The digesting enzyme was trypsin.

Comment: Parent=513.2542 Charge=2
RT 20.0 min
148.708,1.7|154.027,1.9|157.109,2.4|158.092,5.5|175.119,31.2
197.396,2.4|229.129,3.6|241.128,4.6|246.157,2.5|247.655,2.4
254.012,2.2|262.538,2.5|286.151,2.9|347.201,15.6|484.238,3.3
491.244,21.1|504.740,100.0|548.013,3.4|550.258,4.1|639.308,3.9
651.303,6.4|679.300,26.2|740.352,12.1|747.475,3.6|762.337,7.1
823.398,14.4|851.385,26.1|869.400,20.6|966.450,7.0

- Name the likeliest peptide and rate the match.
  - RETYETAR	99%

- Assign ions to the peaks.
  - 157.109: y1-H2O+
- 158.092: y1-NH3+
- 175.119: y1+
- 229.129: y2-NH3+
- 246.157: y2+
- 286.151: b2+
- 347.201: y3+
- 504.740: precursor-NH3++
- 550.258: b4+
- 639.308: y5+
- 651.303: a5+
- 679.300: b5+
- 740.352: y6+
- 762.337: b6-H2O+
- 851.385: b7+
- 869.400: y7+

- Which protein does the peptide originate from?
  Probable alpha,alpha-trehalose-phosphate synthase [UDP-forming] 8 (TPS8, Q0WUI9), residues 389 to 396 (other genes whose proteins hold it: 3).

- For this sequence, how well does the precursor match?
  The calculated m/z is 513.2542, so the error is +0.1 ppm.

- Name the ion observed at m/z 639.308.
  That peak, m/z 639.308, is y5+: the last 5 residues (YETAR), charge 1+.